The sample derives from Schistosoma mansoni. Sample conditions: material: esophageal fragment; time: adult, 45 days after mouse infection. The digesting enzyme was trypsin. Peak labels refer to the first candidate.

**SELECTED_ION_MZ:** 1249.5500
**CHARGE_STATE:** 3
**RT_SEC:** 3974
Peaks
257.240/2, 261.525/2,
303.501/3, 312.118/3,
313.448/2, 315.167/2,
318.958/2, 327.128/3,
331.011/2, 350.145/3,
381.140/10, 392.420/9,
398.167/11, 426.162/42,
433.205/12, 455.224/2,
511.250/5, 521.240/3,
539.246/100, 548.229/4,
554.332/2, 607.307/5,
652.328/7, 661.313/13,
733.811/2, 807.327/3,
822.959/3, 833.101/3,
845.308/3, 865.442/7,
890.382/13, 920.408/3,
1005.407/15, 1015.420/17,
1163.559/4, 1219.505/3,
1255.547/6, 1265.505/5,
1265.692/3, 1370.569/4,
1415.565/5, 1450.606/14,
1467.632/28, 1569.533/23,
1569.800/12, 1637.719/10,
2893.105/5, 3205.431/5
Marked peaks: 539.246 (b5), 426.162 (b4), 1467.632 (y13), 1005.407 (y9), 1450.606 (y13-17), 661.313 (y6), 890.382 (y8), 433.205 (y4), 398.167 (a4), 1637.719 (y15), 865.442 (b8), 652.328 (b6), 1255.547 (y11), 511.250 (a5), 1370.569 (y12), 548.229 (y5), 312.118 (b3), 350.145 (internal PDH), 327.128 (internal DPN), 521.240 (b5-18), 455.224 (internal PNDK)
Sequence: [-17.0265]-QEANLLNVDLGDPNDKDC[+57.0215]DGIPDHIDNDLDNDGK
Conf.: highly likely
Formula: C153H236N44O64S
Calculated mass: 3745.6286 Da
Error: -0.1 ppm
Backbone bonds with an ion: 14 of 33
Measured neutral mass: 3745.628 Da
Stretches of unproven order: Q1-A3, N7-V8, D9-D19, G20-I21, H24-I25, N27-D28, N31-K34